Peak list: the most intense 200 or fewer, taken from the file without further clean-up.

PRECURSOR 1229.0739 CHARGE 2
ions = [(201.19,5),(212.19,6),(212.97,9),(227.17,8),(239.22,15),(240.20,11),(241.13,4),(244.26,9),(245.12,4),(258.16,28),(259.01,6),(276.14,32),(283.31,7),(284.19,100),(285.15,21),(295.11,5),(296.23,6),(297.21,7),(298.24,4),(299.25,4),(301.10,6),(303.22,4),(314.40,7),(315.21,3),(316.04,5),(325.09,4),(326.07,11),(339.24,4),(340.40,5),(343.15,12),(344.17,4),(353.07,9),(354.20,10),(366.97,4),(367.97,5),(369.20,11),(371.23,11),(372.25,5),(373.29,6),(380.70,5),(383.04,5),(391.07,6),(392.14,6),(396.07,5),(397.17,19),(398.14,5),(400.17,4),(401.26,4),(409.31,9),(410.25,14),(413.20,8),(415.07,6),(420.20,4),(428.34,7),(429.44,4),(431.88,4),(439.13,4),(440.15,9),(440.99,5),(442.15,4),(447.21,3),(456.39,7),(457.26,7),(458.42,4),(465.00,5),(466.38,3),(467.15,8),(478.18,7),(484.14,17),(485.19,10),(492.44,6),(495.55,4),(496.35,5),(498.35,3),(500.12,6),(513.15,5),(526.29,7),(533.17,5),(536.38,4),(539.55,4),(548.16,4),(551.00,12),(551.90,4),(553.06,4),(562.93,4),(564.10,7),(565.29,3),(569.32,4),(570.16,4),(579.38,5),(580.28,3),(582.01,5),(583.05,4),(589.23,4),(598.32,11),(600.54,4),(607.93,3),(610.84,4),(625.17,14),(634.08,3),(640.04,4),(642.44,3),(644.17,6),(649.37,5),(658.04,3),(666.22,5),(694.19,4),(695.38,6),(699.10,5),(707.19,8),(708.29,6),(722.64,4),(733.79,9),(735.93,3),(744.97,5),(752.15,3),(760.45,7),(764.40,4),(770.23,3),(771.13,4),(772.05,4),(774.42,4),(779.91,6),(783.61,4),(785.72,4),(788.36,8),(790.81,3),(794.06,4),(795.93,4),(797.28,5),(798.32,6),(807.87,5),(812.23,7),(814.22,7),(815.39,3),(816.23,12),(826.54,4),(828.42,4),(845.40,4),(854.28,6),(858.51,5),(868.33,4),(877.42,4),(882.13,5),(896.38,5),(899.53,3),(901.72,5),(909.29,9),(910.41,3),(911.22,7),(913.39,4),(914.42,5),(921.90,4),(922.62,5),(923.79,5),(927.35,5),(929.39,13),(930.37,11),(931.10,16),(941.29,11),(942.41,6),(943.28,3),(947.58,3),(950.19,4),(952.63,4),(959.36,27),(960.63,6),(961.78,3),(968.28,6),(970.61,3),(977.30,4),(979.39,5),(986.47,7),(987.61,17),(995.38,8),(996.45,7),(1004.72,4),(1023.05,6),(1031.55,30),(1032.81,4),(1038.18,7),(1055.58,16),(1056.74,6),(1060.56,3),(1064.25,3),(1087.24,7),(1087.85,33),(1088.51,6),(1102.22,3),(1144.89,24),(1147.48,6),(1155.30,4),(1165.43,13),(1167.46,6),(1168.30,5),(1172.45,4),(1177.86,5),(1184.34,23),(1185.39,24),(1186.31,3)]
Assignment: GIILSGGPNSVYDENSFRC[Carbamidomethyl]DEK
Reliability: secure
Chemical formula: C104H161N29O38S; Monoisotopic mass: 2456.1278 Da; Explained intensity: 25%; Protein: GMP synthase [glutamine-hydrolyzing] (guaA, P29727); Protein positions: 52-73; Organism: Bacillus subtilis; Observed mass: 2456.133 Da
Fragment annotation:
* 276.14 = y2
* 284.19 = b3
* 369.20 = a4
* 391.07 = y3
* 397.17 = b4
* 398.14 = b4 iso1
* 484.14 = b5
* 551.00 = y4
* 551.90 = y4 iso1
* 598.32 = b7
* 695.38 = b8
* 707.19 = y5
* 854.28 = y6
* 896.38 = b10
* 941.29 = y7
* 942.41 = y7 iso1
* 987.61 = y17^2
* 995.38 = b11
* 1055.58 = y8
* 1056.74 = y8 iso1
* 1087.85 = y19^2
* 1184.34 = y9

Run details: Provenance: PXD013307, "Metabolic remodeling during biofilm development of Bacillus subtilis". The analysed material came from Bacillus subtilis subsp. subtilis NCIB 3610 = ATCC 6051 = DSM 10. Recorded for this sample: strain: NCIB 3610; material: pellicle biofilm cells; time: 28 h. The digest was prepared with trypsin. Fragmentation by HCD. The fragment scans are low resolution (about ±0.5 m/z).